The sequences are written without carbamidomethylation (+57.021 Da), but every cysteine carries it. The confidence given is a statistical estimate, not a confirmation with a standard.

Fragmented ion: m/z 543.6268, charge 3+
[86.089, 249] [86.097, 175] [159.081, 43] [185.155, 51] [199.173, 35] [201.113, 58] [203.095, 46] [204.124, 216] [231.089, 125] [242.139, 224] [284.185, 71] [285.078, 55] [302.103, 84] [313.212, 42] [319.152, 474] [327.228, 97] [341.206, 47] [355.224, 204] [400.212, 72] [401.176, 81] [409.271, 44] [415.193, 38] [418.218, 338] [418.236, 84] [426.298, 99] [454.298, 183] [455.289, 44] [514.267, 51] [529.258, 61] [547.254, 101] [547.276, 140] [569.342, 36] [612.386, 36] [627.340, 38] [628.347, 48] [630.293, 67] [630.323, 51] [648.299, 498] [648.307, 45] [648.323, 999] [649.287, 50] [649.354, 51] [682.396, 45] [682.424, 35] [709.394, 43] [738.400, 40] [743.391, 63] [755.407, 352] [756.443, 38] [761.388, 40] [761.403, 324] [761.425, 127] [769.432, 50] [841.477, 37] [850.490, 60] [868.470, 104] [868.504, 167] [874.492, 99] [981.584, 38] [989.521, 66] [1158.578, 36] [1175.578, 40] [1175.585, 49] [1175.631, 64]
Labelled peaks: {"y4+": 418.236, "y5+ +E": 547.276, "y6+ +T": 648.323, "y7+ +I": 761.403, "y8+ +L": 874.492, "y9+ +D": 989.521, "y10+ +W": 1175.585, "b5+": 454.298, "b7+ +WD": 755.407, "b8+ +L": 868.504, "b9+ +I": 981.584, "y5-H2O+": 529.258, "y6-H2O+": 630.323, "y7-H2O+": 743.391, "y10-NH3+": 1158.578, "b8-H2O+": 850.490, "int. LVWD": 514.267, "imm(L/I)": 86.097}
Top hit: AGILVWDLITEVN[Deamidated]GK (confidence 0.90)
Molecular formula: C75H121N17O23 | Calculated monoisotopic mass: 1627.8821 Da | Precursor error: -14.4 ppm | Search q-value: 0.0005

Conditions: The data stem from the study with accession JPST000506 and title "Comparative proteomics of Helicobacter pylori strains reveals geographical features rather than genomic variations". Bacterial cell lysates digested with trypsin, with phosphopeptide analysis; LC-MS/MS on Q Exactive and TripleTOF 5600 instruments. The sample: organism: Helicobacter pylori. The proteins underwent trypsin digestion.